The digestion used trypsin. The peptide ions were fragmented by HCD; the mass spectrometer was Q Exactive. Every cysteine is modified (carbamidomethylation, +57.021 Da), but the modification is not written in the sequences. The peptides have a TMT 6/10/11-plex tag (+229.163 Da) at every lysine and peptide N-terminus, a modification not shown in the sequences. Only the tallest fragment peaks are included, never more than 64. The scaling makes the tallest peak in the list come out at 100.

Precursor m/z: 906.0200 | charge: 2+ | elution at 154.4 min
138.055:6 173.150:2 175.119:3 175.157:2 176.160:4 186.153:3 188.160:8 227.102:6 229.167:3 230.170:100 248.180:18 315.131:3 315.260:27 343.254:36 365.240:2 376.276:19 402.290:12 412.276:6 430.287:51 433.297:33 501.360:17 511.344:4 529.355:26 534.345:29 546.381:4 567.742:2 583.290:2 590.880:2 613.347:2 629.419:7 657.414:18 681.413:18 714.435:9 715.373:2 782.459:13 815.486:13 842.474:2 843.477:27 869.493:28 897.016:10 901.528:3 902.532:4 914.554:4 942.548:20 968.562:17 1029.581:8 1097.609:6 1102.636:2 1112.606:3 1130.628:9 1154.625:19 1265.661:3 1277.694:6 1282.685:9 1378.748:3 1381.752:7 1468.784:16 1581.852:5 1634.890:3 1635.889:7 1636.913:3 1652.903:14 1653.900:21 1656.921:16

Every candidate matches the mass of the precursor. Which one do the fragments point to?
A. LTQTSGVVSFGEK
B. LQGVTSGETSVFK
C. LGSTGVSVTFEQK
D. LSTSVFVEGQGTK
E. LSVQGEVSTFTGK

(E)

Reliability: confident
Ions assigned:
230.17	cleaved tag
315.13	int. QGE
315.26	a1
343.25	b1
376.28	y1
402.29	a2
412.28	b2-H2O
430.29	b2
433.30	y2
501.36	a3
511.34	b3-H2O
529.36	b3
534.35	y3
629.42	a4
657.41	b4
681.41	y4
714.44	b5
782.46	y5
815.49	a6
843.48	b6
869.49	y6
897.02	precursor-H2O^2
914.55	a7
942.55	b7
968.56	y7
1029.58	b8
1097.61	y8
1102.64	a9
1112.61	b9-H2O
1130.63	b9
1154.63	y9
1265.66	y10-NH3
1277.69	b10
1282.69	y10
1378.75	b11
1381.75	y11
1468.78	y12